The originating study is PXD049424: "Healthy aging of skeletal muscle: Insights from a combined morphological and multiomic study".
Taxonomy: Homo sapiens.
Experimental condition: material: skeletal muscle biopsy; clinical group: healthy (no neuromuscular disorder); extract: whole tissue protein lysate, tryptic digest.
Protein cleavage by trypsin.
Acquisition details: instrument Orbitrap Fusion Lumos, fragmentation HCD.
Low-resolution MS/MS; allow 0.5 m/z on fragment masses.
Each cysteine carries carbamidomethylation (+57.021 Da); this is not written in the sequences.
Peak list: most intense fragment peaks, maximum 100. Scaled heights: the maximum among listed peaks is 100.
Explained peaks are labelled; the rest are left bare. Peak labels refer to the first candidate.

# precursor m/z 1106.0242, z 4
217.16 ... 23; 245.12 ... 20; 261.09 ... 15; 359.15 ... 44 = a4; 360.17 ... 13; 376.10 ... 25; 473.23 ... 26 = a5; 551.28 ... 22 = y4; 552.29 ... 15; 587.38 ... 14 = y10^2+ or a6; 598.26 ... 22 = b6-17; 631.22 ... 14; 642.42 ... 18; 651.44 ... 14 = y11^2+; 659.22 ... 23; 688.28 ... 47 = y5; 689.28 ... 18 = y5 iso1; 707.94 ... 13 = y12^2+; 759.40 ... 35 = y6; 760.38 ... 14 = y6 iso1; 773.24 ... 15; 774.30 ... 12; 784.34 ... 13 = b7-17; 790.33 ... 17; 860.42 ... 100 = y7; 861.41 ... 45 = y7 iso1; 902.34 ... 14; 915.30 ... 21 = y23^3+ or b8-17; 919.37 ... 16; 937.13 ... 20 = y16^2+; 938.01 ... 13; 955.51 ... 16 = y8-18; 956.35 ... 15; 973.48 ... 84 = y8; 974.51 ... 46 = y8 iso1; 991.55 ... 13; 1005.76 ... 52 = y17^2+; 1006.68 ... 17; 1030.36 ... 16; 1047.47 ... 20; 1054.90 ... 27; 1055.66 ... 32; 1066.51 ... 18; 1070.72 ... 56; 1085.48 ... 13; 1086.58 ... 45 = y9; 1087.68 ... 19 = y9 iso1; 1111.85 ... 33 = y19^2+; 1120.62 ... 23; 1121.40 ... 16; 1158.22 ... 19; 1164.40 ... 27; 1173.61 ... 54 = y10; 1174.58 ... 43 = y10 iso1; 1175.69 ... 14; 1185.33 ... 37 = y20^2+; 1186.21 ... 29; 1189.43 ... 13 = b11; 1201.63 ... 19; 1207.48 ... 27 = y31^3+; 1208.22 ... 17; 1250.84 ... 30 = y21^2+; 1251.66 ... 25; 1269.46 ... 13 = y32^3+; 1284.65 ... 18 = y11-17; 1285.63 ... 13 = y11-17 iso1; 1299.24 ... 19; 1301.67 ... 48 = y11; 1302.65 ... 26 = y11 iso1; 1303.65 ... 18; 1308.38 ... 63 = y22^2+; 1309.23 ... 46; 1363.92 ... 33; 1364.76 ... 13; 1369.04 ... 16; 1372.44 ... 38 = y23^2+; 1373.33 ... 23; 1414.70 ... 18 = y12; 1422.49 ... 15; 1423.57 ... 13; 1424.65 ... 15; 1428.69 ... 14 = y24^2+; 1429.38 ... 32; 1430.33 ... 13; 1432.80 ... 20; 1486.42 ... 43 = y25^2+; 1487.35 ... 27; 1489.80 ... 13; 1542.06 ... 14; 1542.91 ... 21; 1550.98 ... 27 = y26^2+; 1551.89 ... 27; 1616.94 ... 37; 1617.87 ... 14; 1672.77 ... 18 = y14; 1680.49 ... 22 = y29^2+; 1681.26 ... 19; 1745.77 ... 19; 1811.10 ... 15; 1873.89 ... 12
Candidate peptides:
1) AAPFNNWMEGAMEDLQDMFIVHSIEEIQSLITAHEQFK as its M+1 isotope: 0.85
Share of listed intensity explained: 53%
Backbone bonds with an ion: 24 of 37
From protein: Alpha-actinin-2 (ACTN2, P35609)
Taxon: Homo sapiens